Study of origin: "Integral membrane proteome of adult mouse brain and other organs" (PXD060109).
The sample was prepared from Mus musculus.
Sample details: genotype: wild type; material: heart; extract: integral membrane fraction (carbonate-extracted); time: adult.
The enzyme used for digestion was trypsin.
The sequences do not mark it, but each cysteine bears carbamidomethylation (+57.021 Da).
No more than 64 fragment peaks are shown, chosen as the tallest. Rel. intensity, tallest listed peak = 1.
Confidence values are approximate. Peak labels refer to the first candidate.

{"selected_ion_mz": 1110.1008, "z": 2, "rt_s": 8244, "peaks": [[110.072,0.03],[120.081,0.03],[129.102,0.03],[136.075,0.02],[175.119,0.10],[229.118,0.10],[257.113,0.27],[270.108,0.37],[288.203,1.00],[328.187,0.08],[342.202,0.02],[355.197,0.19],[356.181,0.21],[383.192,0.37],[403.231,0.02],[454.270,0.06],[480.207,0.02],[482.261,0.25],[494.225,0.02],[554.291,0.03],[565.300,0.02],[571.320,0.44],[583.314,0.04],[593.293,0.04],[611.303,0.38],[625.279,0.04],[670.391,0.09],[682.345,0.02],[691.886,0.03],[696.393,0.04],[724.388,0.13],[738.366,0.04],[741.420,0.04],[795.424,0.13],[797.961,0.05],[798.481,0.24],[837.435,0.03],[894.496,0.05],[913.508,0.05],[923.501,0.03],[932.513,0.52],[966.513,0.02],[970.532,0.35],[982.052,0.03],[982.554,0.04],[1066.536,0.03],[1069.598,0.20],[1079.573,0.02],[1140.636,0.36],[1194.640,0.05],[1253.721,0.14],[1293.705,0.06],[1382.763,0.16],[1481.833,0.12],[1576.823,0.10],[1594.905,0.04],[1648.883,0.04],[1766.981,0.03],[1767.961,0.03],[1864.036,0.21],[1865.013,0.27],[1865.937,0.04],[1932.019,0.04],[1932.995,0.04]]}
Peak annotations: [(288.203, "y2"), (932.513, "y18++"), (571.320, "y5"), (611.303, "internal PGDIVE"), (270.108, "internal PGD"), (383.192, "internal PGDI"), (1140.636, "y11"), (970.532, "y9"), (257.113, "b2"), (482.261, "internal PGDIV"), (798.481, "y7"), (356.181, "b3"), (1069.598, "y10"), (1382.763, "y13"), (1253.721, "y12"), (1481.833, "y14"), (175.119, "y1"), (229.118, "a2"), (670.391, "y6"), (328.187, "a3"), (913.508, "y8"), (797.961, "y15++"), (741.420, "y14++"), (738.366, "b7"), (982.554, "y19++ iso1"), (1648.883, "b16"), (1594.905, "y15"), (625.279, "b6"), (691.886, "y13++"), (554.291, "y5-NH3"), (923.501, "y18-H2O++"), (982.052, "y19++"), (837.435, "b8"), (342.202, "internal IVE"), (403.231, "y3")]
First choice: (fo)-DIVPGDIVEIAVGDKVPADIR
Certainty: 60%
Observed mass: 2218.187 Da